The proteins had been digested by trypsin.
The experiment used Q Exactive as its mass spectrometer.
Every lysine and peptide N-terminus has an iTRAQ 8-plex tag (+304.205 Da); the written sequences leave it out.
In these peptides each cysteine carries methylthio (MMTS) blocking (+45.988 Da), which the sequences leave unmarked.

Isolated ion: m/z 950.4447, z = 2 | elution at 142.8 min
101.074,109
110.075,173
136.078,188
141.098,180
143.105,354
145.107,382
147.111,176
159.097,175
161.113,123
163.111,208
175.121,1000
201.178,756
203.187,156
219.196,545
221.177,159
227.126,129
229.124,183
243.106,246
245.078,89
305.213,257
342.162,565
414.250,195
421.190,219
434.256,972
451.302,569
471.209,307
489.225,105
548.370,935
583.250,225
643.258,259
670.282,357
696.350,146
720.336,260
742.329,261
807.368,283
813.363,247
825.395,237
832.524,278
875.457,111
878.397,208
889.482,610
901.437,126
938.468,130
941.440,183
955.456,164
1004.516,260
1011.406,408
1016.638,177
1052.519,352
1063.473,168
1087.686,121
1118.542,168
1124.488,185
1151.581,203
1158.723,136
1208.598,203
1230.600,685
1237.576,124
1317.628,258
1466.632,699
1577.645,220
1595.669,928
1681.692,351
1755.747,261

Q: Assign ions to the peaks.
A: y1 (175.12); intact tag (305.21); y3 (421.19); b1 (434.26); b2 (583.25); b3 (670.28); y7 (889.48); parent-H2O 2+ (941.44); y8 (1004.52); b6 (1011.41); b7 (1124.49); y10 (1230.60); b8 (1237.58); y11 (1317.63); y12 (1466.63)

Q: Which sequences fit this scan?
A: ECSPEDLLIEMDR
Confidence: very high
Probably co-isolated: EFDELNVGFALDEGQASPGDEFR, charge 3, m/z 949.45; its peaks: b3 (696.35); y6 (720.34); y7 (807.37); b4 (825.40); y8 (878.40); b6 (1052.52); y10 (1063.47); b7 (1151.58)